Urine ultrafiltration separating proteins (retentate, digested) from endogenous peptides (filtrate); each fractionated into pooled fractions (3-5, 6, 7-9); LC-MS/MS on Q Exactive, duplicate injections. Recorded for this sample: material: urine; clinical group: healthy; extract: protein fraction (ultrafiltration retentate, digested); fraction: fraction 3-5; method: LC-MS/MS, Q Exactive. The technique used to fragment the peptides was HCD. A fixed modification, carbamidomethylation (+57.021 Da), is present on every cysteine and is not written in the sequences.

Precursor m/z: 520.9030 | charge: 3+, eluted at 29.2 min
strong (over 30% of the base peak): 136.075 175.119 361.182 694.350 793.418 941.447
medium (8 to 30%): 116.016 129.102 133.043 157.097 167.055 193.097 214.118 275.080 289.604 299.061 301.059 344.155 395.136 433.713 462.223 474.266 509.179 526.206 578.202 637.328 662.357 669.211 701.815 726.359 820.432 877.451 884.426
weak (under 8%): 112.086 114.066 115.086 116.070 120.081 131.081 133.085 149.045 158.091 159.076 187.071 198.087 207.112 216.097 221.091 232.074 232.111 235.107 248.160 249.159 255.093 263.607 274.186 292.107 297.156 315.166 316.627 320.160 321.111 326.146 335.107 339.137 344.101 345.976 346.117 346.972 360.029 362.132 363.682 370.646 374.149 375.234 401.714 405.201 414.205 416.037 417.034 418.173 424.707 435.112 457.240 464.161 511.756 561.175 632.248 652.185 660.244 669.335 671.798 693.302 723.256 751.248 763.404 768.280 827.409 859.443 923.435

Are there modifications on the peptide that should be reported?
Modifications to report: none.

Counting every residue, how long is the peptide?
Residue count: 13.

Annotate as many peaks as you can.
imm R-17: 112.086
internal-VG-28: 129.102
imm C(cam): 133.043
imm Y: 136.075
internal-VG: 157.097
y1-17: 158.091
internal-GE-28: 159.076
y1: 175.119
internal-GE: 187.071
internal-GY-28: 193.097
a2: 207.112
internal-GY: 221.091
internal-AC: 232.074
b2: 235.107
internal-CN: 275.080
internal-VGY: 320.160
y3-17: 344.155
internal-ACN: 346.117
y3: 361.182
internal-NCV: 374.149
b3: 395.136
internal-CNC: 435.112
y4-17: 457.240
y4: 474.266
b4: 509.179
y5: 637.328
b5-17: 652.185
b5: 669.211
y6: 694.350
b6-17: 751.248
b6: 768.280
y7: 793.418

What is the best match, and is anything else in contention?
YACNCVVGYIGER
Confidence: secure

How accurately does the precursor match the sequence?
The calculated m/z is 520.9026, so the error is +0.7 ppm.

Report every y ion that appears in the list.
y1, y3, y4, y5, y6 and y7.

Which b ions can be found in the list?
b2, b3, b4, b5 and b6.

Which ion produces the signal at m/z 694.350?
m/z 694.350 is labelled y6, which refers to the last 6 residues (GYIGER), charge 1+.